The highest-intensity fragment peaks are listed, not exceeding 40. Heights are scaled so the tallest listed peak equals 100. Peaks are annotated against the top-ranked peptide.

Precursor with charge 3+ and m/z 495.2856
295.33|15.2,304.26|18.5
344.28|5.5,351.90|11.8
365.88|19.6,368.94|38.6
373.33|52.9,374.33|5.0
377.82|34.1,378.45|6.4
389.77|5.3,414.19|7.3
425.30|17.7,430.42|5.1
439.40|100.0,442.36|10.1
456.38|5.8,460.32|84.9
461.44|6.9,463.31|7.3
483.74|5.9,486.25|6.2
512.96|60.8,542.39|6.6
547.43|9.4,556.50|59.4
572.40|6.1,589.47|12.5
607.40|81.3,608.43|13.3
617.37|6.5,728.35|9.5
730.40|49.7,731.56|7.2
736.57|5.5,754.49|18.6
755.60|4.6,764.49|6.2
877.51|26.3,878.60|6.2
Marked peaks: 373.33: y3, 460.32: y4, 607.40: y5, 304.26: y5^2, 754.49: y6, 377.82: y6^2, 463.31: b4, 617.37: b6, 730.40: b7, 365.88: b7^2, 877.51: b8, 439.40: b8^2, 512.96: b9^2, 556.50: b10^2, 442.36: y4-H2O, 425.30: y7-H2O^2, 542.39: b5-H2O, 430.42: b8-H2O^2, 547.43: b10-H2O^2, 589.47: y5-H2O or a6, 374.33: y3 M+1, 461.44: y4 M+1, 608.43: y5 M+1, 731.56: b7 M+1, 755.60: y6 M+1, 878.60: b8 M+1
Peptide: LLHVPGIFFSPTR (confidence 0.99)
PTMs: none
Chemical formula: C72H110N18O16
Precursor error: +0.2 ppm
Matched intensity: 84%
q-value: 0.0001
Observed mass: 1482.835 Da
Order taken from the database: L1-V4, P5-G6, P11-R13

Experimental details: Species in the dataset: Bathymodiolus thermophilus and Bathymodiolus azoricus. Conditions of this sample: material: gill tissue. enzyme=trypsin. Fragment masses are of low resolution, good to about 0.5 m/z.